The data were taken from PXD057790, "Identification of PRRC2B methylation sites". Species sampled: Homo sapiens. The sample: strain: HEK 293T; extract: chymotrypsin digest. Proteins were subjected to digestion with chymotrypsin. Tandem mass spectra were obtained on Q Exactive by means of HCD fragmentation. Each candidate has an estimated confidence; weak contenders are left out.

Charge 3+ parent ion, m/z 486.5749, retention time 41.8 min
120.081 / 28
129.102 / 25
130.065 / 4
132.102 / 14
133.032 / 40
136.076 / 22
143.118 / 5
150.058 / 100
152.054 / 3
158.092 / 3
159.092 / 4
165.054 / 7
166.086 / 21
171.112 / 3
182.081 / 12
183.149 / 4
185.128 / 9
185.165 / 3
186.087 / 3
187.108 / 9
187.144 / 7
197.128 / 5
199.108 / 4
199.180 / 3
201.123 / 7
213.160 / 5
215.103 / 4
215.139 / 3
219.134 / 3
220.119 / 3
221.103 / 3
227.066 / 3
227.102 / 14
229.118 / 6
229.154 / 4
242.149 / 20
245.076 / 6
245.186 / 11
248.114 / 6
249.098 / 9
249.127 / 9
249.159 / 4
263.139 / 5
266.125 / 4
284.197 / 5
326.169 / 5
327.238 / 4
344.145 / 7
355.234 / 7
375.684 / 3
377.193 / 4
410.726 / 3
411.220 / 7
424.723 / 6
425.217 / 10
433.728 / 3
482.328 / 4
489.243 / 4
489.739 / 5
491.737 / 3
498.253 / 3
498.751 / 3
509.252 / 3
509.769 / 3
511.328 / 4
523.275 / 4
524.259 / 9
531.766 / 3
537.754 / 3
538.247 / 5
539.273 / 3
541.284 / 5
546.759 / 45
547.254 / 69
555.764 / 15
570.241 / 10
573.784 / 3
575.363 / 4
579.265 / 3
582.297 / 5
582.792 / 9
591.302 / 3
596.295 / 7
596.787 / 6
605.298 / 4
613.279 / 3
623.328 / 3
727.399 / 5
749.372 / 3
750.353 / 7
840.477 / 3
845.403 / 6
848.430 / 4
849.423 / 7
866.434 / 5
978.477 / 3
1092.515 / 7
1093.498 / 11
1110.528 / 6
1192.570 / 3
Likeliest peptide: QHKFPEVEDVVM - very high
Modified residues: none
Theoretical neutral mass: 1456.7021 Da
Explained intensity: 57%
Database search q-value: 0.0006
Source protein: Eukaryotic translation initiation factor 2 subunit 1 (EIF2S1, P05198)
Location: 10-21
Organism: Homo sapiens
Specificity: one end was not made by the enzyme
Peak identities:
120.08	immonium F
150.06	y1
187.11	int(DV-CO)
199.11	int(PE-CO)
201.12	int(EV-CO)
215.10	int(DV)
227.07	int(ED-H2O)
227.10	int(PE)
229.12	int(EV)
245.08	int(ED)
248.11	b2-H2O
249.10	b2-NH3
249.13	y2
266.13	b2
326.17	int(PEV)
344.15	int(VED)
375.68	b6-NH3++
377.19	b3-NH3
424.72	b7-H2O++
425.22	b7-NH3++
433.73	b7++
489.24	b8-H2O++
489.74	b8-NH3++
498.25	b8++
498.75	b8++ M+1
523.28	b4-H2O
524.26	b4-NH3
541.28	b4
546.76	b9-H2O++
547.25	b9-NH3++
555.76	b9++
570.24	int(PEVED)
596.30	b10-H2O++
596.79	b10-NH3++
605.30	b10++
749.37	b6-H2O
750.35	b6-NH3
848.43	b7-H2O
849.42	b7-NH3
978.48	b8-NH3
1092.52	b9-H2O
1093.50	b9-NH3
1110.53	b9